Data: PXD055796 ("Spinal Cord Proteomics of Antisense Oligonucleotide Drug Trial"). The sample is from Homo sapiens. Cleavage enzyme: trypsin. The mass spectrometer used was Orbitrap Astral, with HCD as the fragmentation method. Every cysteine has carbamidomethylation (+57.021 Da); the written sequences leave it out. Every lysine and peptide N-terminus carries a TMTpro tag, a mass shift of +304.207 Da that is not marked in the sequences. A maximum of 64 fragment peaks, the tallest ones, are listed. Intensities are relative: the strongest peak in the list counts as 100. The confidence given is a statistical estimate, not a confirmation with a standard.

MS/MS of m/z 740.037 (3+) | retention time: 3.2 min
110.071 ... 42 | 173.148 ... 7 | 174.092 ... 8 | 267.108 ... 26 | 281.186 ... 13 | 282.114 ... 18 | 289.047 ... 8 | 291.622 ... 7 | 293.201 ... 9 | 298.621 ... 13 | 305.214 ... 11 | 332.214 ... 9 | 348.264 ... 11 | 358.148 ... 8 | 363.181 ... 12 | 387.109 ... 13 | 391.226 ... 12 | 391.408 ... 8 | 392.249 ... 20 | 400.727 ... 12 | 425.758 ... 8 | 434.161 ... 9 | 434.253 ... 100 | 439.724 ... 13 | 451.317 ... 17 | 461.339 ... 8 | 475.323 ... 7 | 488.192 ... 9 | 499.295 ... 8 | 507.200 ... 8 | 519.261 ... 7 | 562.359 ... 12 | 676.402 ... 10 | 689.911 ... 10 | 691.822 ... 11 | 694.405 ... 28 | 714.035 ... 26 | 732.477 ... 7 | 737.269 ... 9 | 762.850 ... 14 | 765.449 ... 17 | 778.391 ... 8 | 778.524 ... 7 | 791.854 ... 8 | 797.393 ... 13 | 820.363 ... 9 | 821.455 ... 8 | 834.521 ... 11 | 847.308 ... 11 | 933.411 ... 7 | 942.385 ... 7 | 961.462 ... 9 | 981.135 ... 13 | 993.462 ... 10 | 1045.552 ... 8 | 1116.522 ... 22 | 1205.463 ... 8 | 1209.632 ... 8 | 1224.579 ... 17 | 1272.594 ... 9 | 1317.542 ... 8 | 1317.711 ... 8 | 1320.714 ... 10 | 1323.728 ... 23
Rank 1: HGYFCFHEAADQK
P(correct): 99%
Lower-ranked matches: -
PTMs: only the fixed ones; Formula: C88[13C]14H146N22[15N]4O27S; Theoretical neutral mass: 2217.0923 Da; Share of listed intensity explained: 24%; Bonds covered: 7 of 12; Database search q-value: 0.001; Source protein: Protein Niban 1 (NIBAN1, Q9BZQ8); Position in protein: 173-185; Organism: Homo sapiens; Residues whose order the peaks leave open: H1-G2, Y3-F6, H7-E8
Peak labels:
* 451.32 = y(1)
* 694.41 = y(3)
* 765.45 = y(4)
* 499.30 = b(2)
* 1116.52 = b(6)
* 691.82 = b(8)²⁺
* 762.85 = b(10)²⁺
* 820.36 = b(11)²⁺
* 562.36 = y(2)-NH3
* 676.40 = y(3)-H2O
* 110.07 = imm(H)
* 305.21 = intact tag